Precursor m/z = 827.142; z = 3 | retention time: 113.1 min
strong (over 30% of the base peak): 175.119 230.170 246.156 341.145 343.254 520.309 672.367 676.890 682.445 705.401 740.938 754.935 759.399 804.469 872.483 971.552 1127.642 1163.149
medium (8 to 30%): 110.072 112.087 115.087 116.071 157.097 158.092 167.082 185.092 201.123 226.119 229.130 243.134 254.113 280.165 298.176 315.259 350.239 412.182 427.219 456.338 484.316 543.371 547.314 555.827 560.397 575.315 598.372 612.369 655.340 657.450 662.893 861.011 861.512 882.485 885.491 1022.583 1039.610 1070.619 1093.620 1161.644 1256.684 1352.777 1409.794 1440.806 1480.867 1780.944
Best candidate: [TMT6plex]-LLSRPQDALEGVVLSPSLEAR - secure
Formula: C106[13C]4H188N29[15N]O34
Intensity explained: 85%
Backbone bonds with an ion: 16 of 20
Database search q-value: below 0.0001
Order taken from the database: P5-D7, S17-E19
Identified fragments:
112.087 → imm(R-NH3)
157.097 → internal GV
158.092 → y1-NH3
167.082 → internal SP-H2O
175.119 → y1
185.092 → internal SP
201.123 → internal LS
226.119 → internal PQ
229.130 → y2-NH3
230.170 → tag ion
243.134 → internal LE
246.156 → y2
280.165 → internal LSP-H2O
298.176 → internal LSP
315.259 → a1
341.145 → internal PQD
343.254 → b1
350.239 → b4++
412.182 → internal PQDA
427.219 → internal PSLE
456.338 → b2
520.309 → b7++
543.371 → b3
547.314 → b8-NH3++
555.827 → b8++
575.315 → y5
612.369 → b9++
655.340 → y6-NH3
672.367 → y6
676.890 → b10++
682.445 → b4-NH3
705.401 → b11++
754.935 → b12++
759.399 → y7
804.469 → b13++
861.011 → b14++
861.512 → b14++ isotope
872.483 → y8
971.552 → y9
1022.583 → b7-NH3
1039.610 → b7
1070.619 → y10
1093.620 → b8-NH3
1127.642 → y11
1256.684 → y12
1352.777 → b10
1409.794 → b11
1440.806 → y14
1780.944 → y17

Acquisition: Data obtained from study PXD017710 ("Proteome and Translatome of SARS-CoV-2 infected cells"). The origin of the sample is Homo sapiens. Proteolytic enzyme: trypsin. These are HCD spectra acquired on Q Exactive HF.